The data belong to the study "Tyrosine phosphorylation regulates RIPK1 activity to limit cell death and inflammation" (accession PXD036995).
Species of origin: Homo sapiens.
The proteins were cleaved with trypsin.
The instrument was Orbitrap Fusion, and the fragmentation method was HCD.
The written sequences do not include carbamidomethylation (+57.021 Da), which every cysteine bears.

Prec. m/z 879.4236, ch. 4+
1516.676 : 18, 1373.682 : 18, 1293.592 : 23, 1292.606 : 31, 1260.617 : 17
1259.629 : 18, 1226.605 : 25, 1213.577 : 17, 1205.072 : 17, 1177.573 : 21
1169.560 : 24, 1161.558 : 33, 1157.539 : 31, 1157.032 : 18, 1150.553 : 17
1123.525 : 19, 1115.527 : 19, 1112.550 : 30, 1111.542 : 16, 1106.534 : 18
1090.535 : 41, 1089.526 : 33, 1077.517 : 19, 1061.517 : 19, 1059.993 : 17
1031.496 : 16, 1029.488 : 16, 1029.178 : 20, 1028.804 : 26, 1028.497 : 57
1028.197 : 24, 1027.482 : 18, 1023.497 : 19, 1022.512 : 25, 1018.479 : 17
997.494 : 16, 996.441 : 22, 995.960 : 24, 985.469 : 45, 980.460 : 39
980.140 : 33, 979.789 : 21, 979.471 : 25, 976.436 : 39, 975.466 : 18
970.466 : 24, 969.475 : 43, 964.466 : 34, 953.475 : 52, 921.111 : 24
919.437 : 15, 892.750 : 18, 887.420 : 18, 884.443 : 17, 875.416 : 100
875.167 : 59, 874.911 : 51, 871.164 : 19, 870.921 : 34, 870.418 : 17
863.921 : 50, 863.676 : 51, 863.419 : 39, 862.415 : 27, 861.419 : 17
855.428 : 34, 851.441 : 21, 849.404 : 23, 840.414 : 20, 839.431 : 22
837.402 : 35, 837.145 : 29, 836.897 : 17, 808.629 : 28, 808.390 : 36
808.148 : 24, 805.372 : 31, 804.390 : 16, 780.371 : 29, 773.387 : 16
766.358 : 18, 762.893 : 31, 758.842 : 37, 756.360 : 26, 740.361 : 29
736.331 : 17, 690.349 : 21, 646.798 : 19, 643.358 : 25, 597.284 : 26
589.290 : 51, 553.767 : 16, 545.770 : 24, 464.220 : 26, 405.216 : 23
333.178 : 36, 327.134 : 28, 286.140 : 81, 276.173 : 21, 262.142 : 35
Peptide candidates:
1. GIDFKEDGNILGHKLEYNYN[+0.9840]SHNVYIM[+15.9949]ADK 80%
2. GIDFKEDGNILGHKLEYNYN[+0.9840]SH[+15.9949]NVYIMADK 10%
Too few site-determining ions to place the modification firmly.
Organism: Aequorea victoria
Ions assigned, assuming the first: 262.142 = y2 | 333.178 = y3 | 756.360 = y6 | 855.428 = y7 | 969.475 = y8 | 1106.534 = y9 | 553.767 = y9++ | 597.284 = y10++ | 736.331 = y12++ | 995.960 = y16++ | 1059.993 = y17++ | 1157.032 = y19++ | 1213.577 = y20++ | 985.469 = y25+++ | 1115.527 = y28+++ | 836.897 = y28++++ | 286.140 = b3 | 690.349 = b6 | 805.372 = b7 | 976.436 = b9 | 1089.526 = b10 | 1259.629 = b12 | 762.893 = b14++ | 1022.512 = b18++ | 1161.558 = b20++ | 1205.072 = b21++ | 849.404 = b22+++ | 887.420 = b23+++ | 1123.525 = b29+++ | 863.419 = precursor-CH4SO++++ | 874.911 = precursor-H2O++++ | 875.167 = precursor-NH3++++ | 405.216 = internal FKE | 837.145 = y28++++ 13C | 837.402 = y28++++ 13C2 | 863.676 = precursor-CH4SO++++ 13C | 863.921 = precursor-CH4SO++++ 13C2 | 875.416 = precursor-NH3++++ 13C | 1090.535 = b10 13C | 1157.539 = y19++ 13C